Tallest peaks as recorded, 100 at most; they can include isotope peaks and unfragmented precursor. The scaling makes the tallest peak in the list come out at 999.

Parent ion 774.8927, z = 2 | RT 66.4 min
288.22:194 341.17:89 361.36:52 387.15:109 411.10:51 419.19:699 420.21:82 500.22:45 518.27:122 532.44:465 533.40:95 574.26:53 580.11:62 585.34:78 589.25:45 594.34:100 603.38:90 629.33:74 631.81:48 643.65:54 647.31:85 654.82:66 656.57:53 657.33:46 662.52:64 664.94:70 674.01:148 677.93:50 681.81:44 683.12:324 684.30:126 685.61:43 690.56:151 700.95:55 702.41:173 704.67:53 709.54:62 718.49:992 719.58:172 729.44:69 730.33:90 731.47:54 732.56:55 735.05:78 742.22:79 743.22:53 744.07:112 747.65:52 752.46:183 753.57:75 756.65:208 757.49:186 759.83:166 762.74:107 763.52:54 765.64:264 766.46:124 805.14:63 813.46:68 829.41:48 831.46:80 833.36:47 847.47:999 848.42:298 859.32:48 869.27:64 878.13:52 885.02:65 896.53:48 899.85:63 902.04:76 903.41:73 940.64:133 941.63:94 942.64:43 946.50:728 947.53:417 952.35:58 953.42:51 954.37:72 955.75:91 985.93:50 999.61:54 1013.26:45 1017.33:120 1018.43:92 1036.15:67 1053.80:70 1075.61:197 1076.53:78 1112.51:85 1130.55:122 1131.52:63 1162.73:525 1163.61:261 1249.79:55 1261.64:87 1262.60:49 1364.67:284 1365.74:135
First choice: LAN(deam)SSEVEWLMLR
Match probability: 95%
Mods: deamidation on N3 | Mass error: +3.5 ppm | Matched intensity: 59% | Backbone bonds with an ion: 10 of 12 | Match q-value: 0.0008 | Precursor neutral mass: 1547.771 Da | Residues whose order the peaks leave open: L1-A2, L12-R13
What each peak is: 288.22 y2, 387.15 b4, 419.19 y3, 420.21 y3 13C, 532.44 y4, 533.40 y4 13C, 585.34 b6-H2O, 603.38 b6, 674.01 y11-H2O 2+, 683.12 y11 2+, 702.41 b7, 718.49 y5 or y12 2+, 813.46 b8-H2O, 829.41 y6-H2O, 831.46 b8, 847.47 y6, 848.42 y6 13C, 946.50 y7, 947.53 y7 13C, 1075.61 y8, 1076.53 y8 13C, 1112.51 b10-H2O, 1130.55 b10, 1131.52 b10 13C, 1162.73 y9, 1163.61 y9 13C, 1249.79 y10, 1261.64 b11, 1262.60 b11 13C, 1364.67 y11, 1365.74 y11 13C

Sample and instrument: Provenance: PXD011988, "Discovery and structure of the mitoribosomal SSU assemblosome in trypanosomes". The sample derives from Trypanosoma brucei brucei TREU927. Proteolysis was carried out with trypsin. The mass spectrometer was LTQ Orbitrap Elite. Fragment masses are of low resolution, good to about 0.5 m/z.